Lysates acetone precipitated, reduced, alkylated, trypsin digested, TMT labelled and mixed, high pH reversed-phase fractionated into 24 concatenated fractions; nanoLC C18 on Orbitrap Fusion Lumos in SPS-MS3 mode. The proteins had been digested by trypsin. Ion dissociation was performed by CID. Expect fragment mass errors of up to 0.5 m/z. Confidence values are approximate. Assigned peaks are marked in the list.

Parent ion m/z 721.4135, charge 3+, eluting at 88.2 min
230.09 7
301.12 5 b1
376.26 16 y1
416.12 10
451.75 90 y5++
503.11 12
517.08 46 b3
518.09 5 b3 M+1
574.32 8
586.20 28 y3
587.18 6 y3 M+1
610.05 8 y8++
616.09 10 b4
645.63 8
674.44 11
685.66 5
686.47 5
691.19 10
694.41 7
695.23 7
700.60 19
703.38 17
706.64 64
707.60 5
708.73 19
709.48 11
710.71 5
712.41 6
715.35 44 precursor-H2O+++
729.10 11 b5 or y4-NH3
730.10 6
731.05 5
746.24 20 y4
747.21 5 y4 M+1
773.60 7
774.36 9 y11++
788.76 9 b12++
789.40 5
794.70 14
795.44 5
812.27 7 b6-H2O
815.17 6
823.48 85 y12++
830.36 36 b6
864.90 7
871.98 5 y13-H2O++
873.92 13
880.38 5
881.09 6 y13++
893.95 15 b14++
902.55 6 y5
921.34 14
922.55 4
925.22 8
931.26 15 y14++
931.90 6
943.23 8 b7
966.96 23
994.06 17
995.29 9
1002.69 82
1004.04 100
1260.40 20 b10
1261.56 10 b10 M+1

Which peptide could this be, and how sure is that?
1. [TMT6plex]-ATDVLTITTDRC[Carbamidomethyl]PLK[TMT6plex] 0.99

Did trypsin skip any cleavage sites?
missed=1; after R11.

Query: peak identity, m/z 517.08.
m/z 517.08 is assigned as b3, that is, the first 3 residues (ATD), charge 1+.